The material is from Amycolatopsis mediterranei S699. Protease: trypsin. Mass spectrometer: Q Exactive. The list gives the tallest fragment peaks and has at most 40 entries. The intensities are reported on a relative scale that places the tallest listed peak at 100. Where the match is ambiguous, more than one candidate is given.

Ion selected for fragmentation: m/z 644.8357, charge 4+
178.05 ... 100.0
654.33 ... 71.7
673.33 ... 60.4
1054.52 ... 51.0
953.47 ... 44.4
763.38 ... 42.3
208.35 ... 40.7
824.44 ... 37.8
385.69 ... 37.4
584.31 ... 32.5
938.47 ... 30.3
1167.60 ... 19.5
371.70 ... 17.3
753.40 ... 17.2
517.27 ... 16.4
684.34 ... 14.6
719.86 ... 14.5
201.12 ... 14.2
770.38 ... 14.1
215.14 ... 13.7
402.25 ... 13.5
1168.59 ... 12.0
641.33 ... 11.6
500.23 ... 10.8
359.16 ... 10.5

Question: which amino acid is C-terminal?
The residue is arginine (R).

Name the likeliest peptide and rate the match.
TADKAWPPALSAAELTEAVHDNLR
Est. probability: 99%

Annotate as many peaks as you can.
201.12: internal-LS; 215.14: internal-LT; 359.16: internal-SAAE; 385.69: b7^2; 402.25: y3; 517.27: y4; 584.31: y10^2; 654.33: y5; 673.33: b6; 684.34: y12^2; 719.86: y13^2; 753.40: y6; 763.38: y14^2; 770.38: b7; 824.44: y7; 938.47: b9; 953.47: y8; 1054.52: y9; 1167.60: y10

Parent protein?
Oxidoreductase (RAM_41750, A0A9R0P5V8), residues 93 to 116.

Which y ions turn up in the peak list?
y3, y4, y5, y6, y7, y8, y9, y10, y12, y13 and y14.